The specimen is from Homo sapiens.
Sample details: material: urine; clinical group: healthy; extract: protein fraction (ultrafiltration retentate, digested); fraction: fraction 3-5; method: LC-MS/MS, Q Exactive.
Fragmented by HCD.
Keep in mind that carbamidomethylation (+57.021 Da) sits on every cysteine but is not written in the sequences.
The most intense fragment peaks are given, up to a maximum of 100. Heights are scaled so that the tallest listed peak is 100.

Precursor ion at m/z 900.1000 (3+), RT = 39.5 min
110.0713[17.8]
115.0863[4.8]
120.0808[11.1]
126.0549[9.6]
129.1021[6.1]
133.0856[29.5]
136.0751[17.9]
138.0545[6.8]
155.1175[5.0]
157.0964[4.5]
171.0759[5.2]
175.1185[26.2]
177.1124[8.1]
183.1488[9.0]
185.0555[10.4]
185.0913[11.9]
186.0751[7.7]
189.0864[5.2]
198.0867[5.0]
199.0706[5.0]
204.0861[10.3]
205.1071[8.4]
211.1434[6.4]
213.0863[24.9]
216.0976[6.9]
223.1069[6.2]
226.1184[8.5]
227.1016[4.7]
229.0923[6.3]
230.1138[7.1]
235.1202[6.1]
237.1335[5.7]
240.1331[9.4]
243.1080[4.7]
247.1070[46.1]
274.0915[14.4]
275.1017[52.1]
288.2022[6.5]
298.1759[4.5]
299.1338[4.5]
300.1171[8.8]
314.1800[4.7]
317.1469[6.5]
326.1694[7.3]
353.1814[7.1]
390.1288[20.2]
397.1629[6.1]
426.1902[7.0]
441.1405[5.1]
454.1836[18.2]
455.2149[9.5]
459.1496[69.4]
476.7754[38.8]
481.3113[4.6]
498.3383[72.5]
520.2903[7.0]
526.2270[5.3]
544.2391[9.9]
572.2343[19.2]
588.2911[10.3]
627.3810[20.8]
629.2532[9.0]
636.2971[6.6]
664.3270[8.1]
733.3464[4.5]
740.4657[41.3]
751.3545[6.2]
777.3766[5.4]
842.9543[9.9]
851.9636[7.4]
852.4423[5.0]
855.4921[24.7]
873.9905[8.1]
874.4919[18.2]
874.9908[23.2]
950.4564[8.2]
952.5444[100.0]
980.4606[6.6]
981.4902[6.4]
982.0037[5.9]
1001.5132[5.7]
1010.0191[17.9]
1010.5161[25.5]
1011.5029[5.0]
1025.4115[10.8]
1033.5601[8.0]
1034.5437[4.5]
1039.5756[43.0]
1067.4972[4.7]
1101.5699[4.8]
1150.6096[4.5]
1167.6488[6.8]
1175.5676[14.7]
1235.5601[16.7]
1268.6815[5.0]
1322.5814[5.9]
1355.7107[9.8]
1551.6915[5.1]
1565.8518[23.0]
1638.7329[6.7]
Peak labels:
175.1185 y1
288.2022 y2
498.3383 y4
627.3810 y5
740.4657 y6
855.4921 y7
952.5444 y8
476.7754 y8++
1039.5756 y9
520.2903 y9++
1268.6815 y11
1355.7107 y12
1565.8518 y14
851.9636 y15++
1010.0191 y18++
481.3113 y4-NH3
1150.6096 y10-NH3
842.9543 y15-H2O++
1001.5132 y18-NH3++
275.1017 b2-NH3
390.1288 b3-NH3
157.0964 int SP-CO
171.0759 int ST-H2O
183.1488 int PI-CO
185.0913 int SP
189.0864 int ST
198.0867 int QS-H2O
211.1434 int PI
213.0863 int PD
216.0976 int QS
227.1016 int EP
230.1138 int TQ
235.1202 int HP
237.1335 int VH
298.1759 int PIS
299.1338 int STQ-H2O
300.1171 int SPD
317.1469 int STQ
326.1694 int PDL
397.1629 int CVH
454.1836 int GCVH
455.2149 int PDLE
110.0713 immonium H
136.0751 immonium Y
1010.5161 y18++ M+1
Suggested sequence: QYDCLGCVHPISTQSPDLEPILR (0.99)
Mods: only the fixed ones
Theoretical neutral mass: 2697.2891 Da
Precursor mass error: -4.0 ppm
Intensity explained: 57%
Source protein: Kininogen-1 (KNG1, P01042)
Protein positions: 139-161
Neutral mass: 2697.278 Da
Order taken from the database: Q1-L5, G6-V8, P10-I11, T13-Q14, P20-I21